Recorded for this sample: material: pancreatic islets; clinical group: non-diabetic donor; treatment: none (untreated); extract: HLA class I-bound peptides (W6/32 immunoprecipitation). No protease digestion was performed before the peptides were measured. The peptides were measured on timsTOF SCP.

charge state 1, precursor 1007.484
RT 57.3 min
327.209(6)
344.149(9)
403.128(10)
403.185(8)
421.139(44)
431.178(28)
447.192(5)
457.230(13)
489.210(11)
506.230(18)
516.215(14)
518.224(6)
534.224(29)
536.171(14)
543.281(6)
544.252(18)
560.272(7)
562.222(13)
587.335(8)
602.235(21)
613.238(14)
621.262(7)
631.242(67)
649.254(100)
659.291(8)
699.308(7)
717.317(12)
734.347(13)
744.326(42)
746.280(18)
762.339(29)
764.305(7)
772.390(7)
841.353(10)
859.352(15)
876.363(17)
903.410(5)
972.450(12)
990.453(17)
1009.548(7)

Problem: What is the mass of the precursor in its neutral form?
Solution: 1006.477 Da = 1 × (m/z − 1.00728).

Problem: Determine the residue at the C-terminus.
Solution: Leucine or isoleucine [L/I].

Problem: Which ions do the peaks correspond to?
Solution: 344.149 int. DID; 403.128 b4-18; 421.139 b4; 431.178 int. SDID; 447.192 int. MSDI; 457.230 y4-17; 506.230 a5; 516.215 b5-18; 534.224 b5; 587.335 y5; 621.262 a6; 631.242 b6-18; 649.254 b6; 734.347 a7; 744.326 b7-18; 762.339 b7; 772.390 y7-17; 859.352 b8-17; 876.363 b8; 903.410 y8-17; 990.453 p-17

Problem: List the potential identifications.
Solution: SMSDIDLNL 99%

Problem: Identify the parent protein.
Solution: Neuroblast differentiation-associated protein AHNAK (AHNAK, Q09666), residues 4520 to 4528.

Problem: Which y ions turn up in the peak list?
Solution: y5.

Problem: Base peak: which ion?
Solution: The identity of the m/z 649.254 peak is b6: the first 6 residues (SMSDID), charge 1+.